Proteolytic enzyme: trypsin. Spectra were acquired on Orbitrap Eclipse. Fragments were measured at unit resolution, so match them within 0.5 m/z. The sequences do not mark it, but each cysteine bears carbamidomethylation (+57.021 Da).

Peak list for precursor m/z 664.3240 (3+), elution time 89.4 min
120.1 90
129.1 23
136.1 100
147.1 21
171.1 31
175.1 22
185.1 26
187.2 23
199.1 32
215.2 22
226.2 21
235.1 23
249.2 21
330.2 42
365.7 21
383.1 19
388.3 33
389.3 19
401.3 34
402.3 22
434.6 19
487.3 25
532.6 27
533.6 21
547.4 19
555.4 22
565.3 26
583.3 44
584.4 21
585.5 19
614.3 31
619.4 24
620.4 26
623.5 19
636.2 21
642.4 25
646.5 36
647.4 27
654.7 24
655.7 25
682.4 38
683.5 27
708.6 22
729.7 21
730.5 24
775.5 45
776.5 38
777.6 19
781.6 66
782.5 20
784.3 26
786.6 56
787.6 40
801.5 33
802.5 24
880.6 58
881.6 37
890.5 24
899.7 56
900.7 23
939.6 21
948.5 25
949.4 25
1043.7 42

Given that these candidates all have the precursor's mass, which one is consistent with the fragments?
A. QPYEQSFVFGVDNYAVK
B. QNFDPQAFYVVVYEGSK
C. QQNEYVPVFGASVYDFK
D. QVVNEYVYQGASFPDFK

Candidate B. The b and y ion matches total 6 for A, 9 for B, 1 for C and 3 for D.

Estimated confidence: confident, 99%
Labelled peaks:
ion	m/z
Imm-F	120.1
Imm-Y	136.1
y1	147.1
a2	215.2
b2-NH3	226.2
b4-H2O	487.3
b9-H2O^2	547.4
y5-H2O	565.3
y5	583.3
y5 M+1	584.4
b11-H2O^2	646.5
b11^2	655.7
y6	682.4
b6	730.5
y7	781.6
y7 M+1	782.5
b13^2	786.6
b7 or y14^2	801.5
y8	880.6
y8 M+1	881.6
b8	948.5
y9	1043.7